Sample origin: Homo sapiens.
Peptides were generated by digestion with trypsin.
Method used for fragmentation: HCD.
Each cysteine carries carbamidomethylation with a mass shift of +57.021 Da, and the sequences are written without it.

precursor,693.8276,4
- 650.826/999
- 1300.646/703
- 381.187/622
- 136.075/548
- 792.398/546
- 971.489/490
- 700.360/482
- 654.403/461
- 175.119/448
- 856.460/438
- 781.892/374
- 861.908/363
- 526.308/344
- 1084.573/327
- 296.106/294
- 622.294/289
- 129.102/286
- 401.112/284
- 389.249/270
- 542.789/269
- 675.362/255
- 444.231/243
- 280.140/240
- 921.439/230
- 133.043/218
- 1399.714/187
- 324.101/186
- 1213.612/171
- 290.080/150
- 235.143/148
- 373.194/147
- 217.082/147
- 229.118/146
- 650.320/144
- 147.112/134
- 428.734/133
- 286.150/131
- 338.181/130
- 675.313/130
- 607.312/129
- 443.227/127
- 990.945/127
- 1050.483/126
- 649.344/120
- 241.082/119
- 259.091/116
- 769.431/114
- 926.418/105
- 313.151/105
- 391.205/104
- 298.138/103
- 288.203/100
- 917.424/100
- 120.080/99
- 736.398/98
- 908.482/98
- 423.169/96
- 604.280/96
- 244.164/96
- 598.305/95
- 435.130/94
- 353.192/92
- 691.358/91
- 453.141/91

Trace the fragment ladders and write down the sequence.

Precursor (4+) at m/z 693.8276: neutral mass 2771.281 Da.

y ions: C-terminus first, starting mass water plus a proton (19.018):
y1 175.119: +156.101 = R
y2 288.203: +113.084 = L/I
y3 389.249: +101.046 = T
y4 526.308: +137.059 = H
y5 654.403: +128.095 = K
y6 769.431: +115.028 = D
y7 856.460: +87.029 = S
y8 971.489: +115.029 = D
y9 1084.573: +113.084 = L/I
y10 1213.612: +129.039 = E
y11 1300.646: +87.034 = S
y12 1399.714: +99.068 = V
Spacing between the final y ion and MH+: 1372.57 = an unread stretch

Stepping through the b ions from the N-terminus, beginning from a proton (1.007):
b? 280.140: +279.133 = an unread stretch
b? 381.187: +101.047 = T
b? 622.294: +241.107 = an unread stretch
b? 792.398: +170.104 = a mass that would fit A + V, or G + L/I
b? 921.439: +129.041 = E
b? 1050.483: +129.044 = E

The complement of y 1399.714 lies 323.10 from b 1050.483: a mass that would fit C(+57.02) + Y

These singly charged ions give only part of the sequence: (279.133 Da)T(241.107 Da)(170.104 Da)EE(323.10 Da)VSELDSDKHTLR. Each L may be isoleucine.

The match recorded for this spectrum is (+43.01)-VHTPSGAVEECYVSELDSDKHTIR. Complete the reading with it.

(+43.01)-VH accounts for the 279.133 gap (calc. 279.133).
PSG accounts for the 241.107 gap (calc. 241.106).
AV accounts for the 170.104 gap (calc. 170.106).
C(+57.02)Y accounts for the 323.10 gap (calc. 323.094).
The whole peptide comes to 2771.282 Da, against 2771.281 measured.

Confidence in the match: firm, 99%
Fragment matches:
* 133.04 = Imm-C(cam)
* 136.08 = Imm-Y
* 175.12 = y1
* 217.08 = int(SE)
* 229.12 = int(VE)
* 241.08 = int(EE-H2O)
* 259.09 = int(EE)
* 280.14 = b2
* 288.20 = y2
* 290.08 = int(EC)
* 296.11 = int(CY-CO)
* 313.15 = int(PSGA)
* 324.10 = int(CY)
* 353.19 = a3
* 381.19 = b3
* 389.25 = y3
* 423.17 = int(CYV)
* 428.73 = y7 2+
* 435.13 = int(ECY-H2O)
* 453.14 = int(ECY)
* 526.31 = y4
* 542.79 = y9 2+
* 598.31 = y10-H2O 2+
* 604.28 = b6-H2O
* 607.31 = y10 2+
* 622.29 = b6
* 650.83 = y11 2+
* 654.40 = y5
* 675.31 = b7-H2O
* 691.36 = y12-H2O 2+
* 700.36 = y12 2+
* 769.43 = y6
* 781.89 = y13 2+
* 792.40 = b8
* 856.46 = y7
* 861.91 = y14 2+
* 917.42 = y15-H2O 2+
* 921.44 = b9
* 971.49 = y8
* 990.95 = y16 2+
* 1050.48 = b10
* 1084.57 = y9
* 1213.61 = y10
* 1300.65 = y11
* 1399.71 = y12